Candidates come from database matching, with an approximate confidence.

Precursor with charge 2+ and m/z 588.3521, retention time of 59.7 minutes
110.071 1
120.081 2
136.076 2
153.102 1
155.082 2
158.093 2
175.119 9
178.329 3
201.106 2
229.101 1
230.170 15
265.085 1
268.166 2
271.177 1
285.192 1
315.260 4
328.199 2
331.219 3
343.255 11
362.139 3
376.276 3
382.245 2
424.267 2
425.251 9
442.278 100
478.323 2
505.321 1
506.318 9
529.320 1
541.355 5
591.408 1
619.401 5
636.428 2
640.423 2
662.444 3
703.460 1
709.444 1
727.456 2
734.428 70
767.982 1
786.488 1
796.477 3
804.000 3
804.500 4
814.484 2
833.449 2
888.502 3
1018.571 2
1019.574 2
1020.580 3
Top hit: [+229.1629]-LYLDPGLR
Probability: 99%
Chemical formula: C52[13C]4H91N12[15N]O14
Monoisotopic mass: 1174.6913 Da
Intensity explained: 80%
Bonds covered: 6 of 7
Protein's organism: Homo sapiens
Observed mass: 1174.690 Da
Residues the ladder does not order: P5-G6
Fragment matches: 136.076 Imm-Y, 155.082 internal PG, 158.093 y1-NH3, 175.119 y1, 230.170 cleaved tag, 268.166 internal PGL, 271.177 y2-NH3, 315.260 a1, 328.199 y3-NH3, 343.255 b1, 424.267 y4-H2O, 425.251 y4-NH3, 442.278 y4, 478.323 a2, 506.318 b2, 591.408 a3, 619.401 b3, 734.428 b4, 833.449 y7, 888.502 b6

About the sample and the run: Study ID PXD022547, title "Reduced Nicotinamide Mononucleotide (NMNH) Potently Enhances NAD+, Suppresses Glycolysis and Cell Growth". Origin (species): Homo sapiens. Sample details: material: cultured cells. Cleavage enzyme: trypsin. The fragmentation method was HCD, and the measurements were made on Orbitrap Fusion Lumos.